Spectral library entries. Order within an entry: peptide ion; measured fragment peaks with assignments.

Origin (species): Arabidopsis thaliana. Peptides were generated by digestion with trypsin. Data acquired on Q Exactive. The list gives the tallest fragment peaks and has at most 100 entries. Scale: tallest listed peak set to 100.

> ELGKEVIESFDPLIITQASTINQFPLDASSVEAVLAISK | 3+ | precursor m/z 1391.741
<peaks>
147.112 -- 2 "y1"
153.987 -- 1
175.118 -- 3
178.671 -- 1
183.148 -- 4 "internal PL-CO"
185.162 -- 2
186.123 -- 2 "internal GK"
187.145 -- 1
197.127 -- 2
201.122 -- 2 "y4-NH3²⁺"
211.143 -- 4 "internal PL"
215.137 -- 2 "a2"
228.133 -- 2 "internal IN"
230.076 -- 2
234.144 -- 6 "y2"
243.117 -- 7
280.160 -- 2
281.405 -- 1
298.176 -- 1
326.169 -- 3 "internal DPL"
339.204 -- 2
347.227 -- 5 "y3"
386.211 -- 6
390.179 -- 2
414.236 -- 2
418.263 -- 8 "y4"
437.312 -- 2 "internal PLII"
439.254 -- 3 "internal DPLI"
479.176 -- 2 "internal ESFD"
487.250 -- 2
531.350 -- 9 "y5"
557.291 -- 3 "b5"
584.304 -- 3
599.353 -- 2
630.414 -- 4 "y6"
635.271 -- 2
656.356 -- 8 "b6"
673.348 -- 3
697.379 -- 3
701.448 -- 4 "y7"
719.385 -- 3
737.455 -- 3
750.411 -- 11 "y15²⁺"
761.457 -- 3
769.440 -- 6 "b7"
774.397 -- 2
785.913 -- 8 "b14²⁺"
823.946 -- 7 "y16²⁺"
830.492 -- 5 "y8"
842.457 -- 3 "b15²⁺"
848.488 -- 3
880.471 -- 3 "b8-H2O"
887.485 -- 4
889.508 -- 3
898.480 -- 7 "b8"
912.548 -- 4
919.525 -- 3
973.478 -- 2
977.544 -- 3
985.510 -- 3 "b9"
1005.495 -- 3
1069.553 -- 3
1082.583 -- 3
1087.546 -- 3
1103.619 -- 8 "y11"
1114.565 -- 3 "b10-H2O"
1132.571 -- 4 "b10"
1153.611 -- 5
1174.647 -- 9 "y12"
1197.623 -- 3
1235.612 -- 4
1247.614 -- 23 "b11"
1257.613 -- 3
1266.669 -- 3
1289.680 -- 8 "y13"
1319.606 -- 5
1328.645 -- 3
1344.679 -- 3
1421.192 -- 4
1440.716 -- 3 "b13-NH3"
1457.740 -- 4 "b13"
1499.820 -- 100 "y15"
1646.885 -- 31 "y16"
1683.896 -- 17 "b15"
1888.983 -- 36 "y18"
</peaks>
Confidence in the match: firm, 99%

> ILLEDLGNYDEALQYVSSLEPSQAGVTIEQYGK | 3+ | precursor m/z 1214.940
<peaks>
147.112 -- 3 "y1"
175.118 -- 4
183.148 -- 2
185.117 -- 4
187.125 -- 2
199.180 -- 2 "a2"
201.122 -- 4 "internal SL"
204.133 -- 6 "y2"
215.138 -- 2 "internal TI"
216.097 -- 2 "internal SQ"
217.135 -- 3
219.149 -- 2
226.118 -- 2
227.174 -- 7 "b2"
229.118 -- 2 "internal DL"
242.149 -- 5 "internal LQ"
243.128 -- 5
247.143 -- 3
263.137 -- 2 "internal YV"
270.142 -- 2
295.138 -- 3 "internal PSQ-H2O"
302.152 -- 3
313.148 -- 4 "internal PSQ"
313.184 -- 2 "internal ALQ"
330.165 -- 2 "internal SLE"
340.258 -- 3 "b3"
358.158 -- 2 "internal LED"
367.195 -- 5 "y3"
384.186 -- 2 "internal PSQA"
387.240 -- 3
391.195 -- 2 "internal QYV"
417.197 -- 3 "internal SSLE"
424.180 -- 2
431.174 -- 3
469.297 -- 2 "b4"
471.242 -- 3 "internal LLED"
478.227 -- 2 "y4-NH3"
516.295 -- 16
540.273 -- 4 "internal PSQAGV"
544.258 -- 3
552.236 -- 2
572.335 -- 3
584.328 -- 6 "b5"
606.290 -- 2 "y5-H2O"
624.294 -- 14 "y5"
629.376 -- 3
638.307 -- 3
641.322 -- 3
673.820 -- 9
689.351 -- 26 "y13²⁺"
697.411 -- 6 "b6"
730.361 -- 11
736.402 -- 2
737.381 -- 7 "y6"
743.409 -- 3
754.422 -- 2 "b7"
794.395 -- 6
838.425 -- 21 "y7"
868.467 -- 5 "b8"
875.922 -- 21
883.443 -- 3
891.388 -- 2
902.485 -- 8
918.452 -- 2
925.457 -- 6
937.493 -- 3 "y8"
994.511 -- 19 "y9"
997.491 -- 4
1031.531 -- 8 "b9"
1050.511 -- 3
1065.555 -- 13 "y10"
1102.594 -- 6
1119.518 -- 2
1146.563 -- 7 "b10"
1156.545 -- 2
1163.548 -- 2
1172.561 -- 12
1174.579 -- 6
1184.594 -- 2 "y22²⁺"
1203.638 -- 8
1233.564 -- 3
1259.598 -- 2
1279.630 -- 8
1303.642 -- 2
1328.630 -- 5 "b12-H2O"
1346.639 -- 24 "b12"
1359.677 -- 5 "y13-H2O"
1377.692 -- 100 "y13"
1413.780 -- 39
1429.671 -- 2
1459.721 -- 13 "b13"
1488.731 -- 10 "y14-H2O"
1506.730 -- 31 "y14"
1550.835 -- 8
1569.742 -- 6
1587.791 -- 17 "b14"
1685.890 -- 31
1706.846 -- 6 "y16"
1750.849 -- 8 "b15"
1784.940 -- 9
</peaks>
Confidence in the match: firm, 99%